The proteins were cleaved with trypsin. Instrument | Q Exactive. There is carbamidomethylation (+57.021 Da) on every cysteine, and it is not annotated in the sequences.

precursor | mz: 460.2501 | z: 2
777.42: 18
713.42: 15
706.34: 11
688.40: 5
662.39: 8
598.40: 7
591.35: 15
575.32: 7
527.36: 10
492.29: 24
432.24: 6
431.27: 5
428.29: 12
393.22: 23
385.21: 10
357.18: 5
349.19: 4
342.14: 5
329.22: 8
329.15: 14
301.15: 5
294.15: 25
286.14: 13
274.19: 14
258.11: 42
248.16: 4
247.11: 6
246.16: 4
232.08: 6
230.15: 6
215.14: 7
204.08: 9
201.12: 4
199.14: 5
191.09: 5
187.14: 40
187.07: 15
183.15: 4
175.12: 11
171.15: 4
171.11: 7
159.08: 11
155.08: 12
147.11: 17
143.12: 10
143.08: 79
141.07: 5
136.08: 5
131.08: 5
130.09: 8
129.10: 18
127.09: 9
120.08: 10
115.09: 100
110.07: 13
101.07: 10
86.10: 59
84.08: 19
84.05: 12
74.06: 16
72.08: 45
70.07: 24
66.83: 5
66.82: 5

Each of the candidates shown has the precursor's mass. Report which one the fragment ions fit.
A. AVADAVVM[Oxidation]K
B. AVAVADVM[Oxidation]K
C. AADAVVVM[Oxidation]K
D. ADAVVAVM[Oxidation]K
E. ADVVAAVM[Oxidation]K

Answer: C
Matched b and y ion counts: 6 for A, 4 for B, 10 for C, 7 for D and 6 for E.

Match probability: 99%
Peak labels:
72.08 → imm V
84.08 → imm K-NH3
115.09 → a2
129.10 → y1-H2O
130.09 → y1-NH3
143.08 → b2
143.12 → int AV-CO
147.11 → y1
159.08 → int AD-CO
171.11 → int AV
171.15 → int VV-CO
187.07 → int AD
199.14 → int VV
230.15 → y2-CH4SO
247.11 → int VM[Oxidation]
258.11 → b3
286.14 → int DAV
294.15 → y2
301.15 → a4
329.15 → b4
329.22 → y3-CH4SO
357.18 → int ADAV
385.21 → int DAVV
393.22 → y3
492.29 → y4
527.36 → y5-CH4SO
591.35 → y5
662.39 → y6
713.42 → y7-CH4SO
777.42 → y7